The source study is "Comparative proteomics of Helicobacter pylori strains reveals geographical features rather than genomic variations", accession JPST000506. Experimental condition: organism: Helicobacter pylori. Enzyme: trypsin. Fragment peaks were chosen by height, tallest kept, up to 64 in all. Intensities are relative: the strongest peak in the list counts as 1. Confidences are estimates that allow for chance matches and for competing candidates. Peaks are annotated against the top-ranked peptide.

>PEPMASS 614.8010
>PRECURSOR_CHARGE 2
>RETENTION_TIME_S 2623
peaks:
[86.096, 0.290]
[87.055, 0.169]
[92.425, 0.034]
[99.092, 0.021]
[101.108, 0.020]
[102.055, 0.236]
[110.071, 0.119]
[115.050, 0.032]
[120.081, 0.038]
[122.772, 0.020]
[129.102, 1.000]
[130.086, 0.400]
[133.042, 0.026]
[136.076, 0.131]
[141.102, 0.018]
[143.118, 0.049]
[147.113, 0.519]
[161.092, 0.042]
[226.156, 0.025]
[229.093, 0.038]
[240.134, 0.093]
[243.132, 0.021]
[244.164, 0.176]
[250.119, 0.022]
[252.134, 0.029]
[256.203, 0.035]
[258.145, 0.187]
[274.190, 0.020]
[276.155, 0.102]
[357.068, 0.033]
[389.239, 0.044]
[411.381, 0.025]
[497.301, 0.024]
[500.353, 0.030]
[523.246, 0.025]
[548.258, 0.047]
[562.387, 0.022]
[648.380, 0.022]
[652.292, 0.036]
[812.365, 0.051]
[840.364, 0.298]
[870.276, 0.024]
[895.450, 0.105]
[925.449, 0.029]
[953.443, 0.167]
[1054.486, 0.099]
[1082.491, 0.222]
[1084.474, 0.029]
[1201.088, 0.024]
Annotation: [(147.113, "y1 +K"), (276.155, "y2 +E"), (389.239, "y3 +L"), (115.050, "b2 +GG"), (229.093, "b3 +N"), (548.258, "b5 +YR"), (840.364, "b7 +YE"), (953.443, "b8 +L"), (1082.491, "b9 +E"), (129.102, "y1-H2O"), (130.086, "y1-NH3"), (258.145, "y2-H2O"), (87.055, "a2"), (812.365, "a7"), (925.449, "a8"), (243.132, "internal-EL"), (86.096, "Imm-L/I"), (101.108, "Imm-K"), (102.055, "Imm-E"), (136.076, "Imm-Y")]
Best hit: GGNYRYELEK
Probability correct: 99%
Calculated mass: 1227.5884 Da
Backbone bonds with an ion: 6 of 9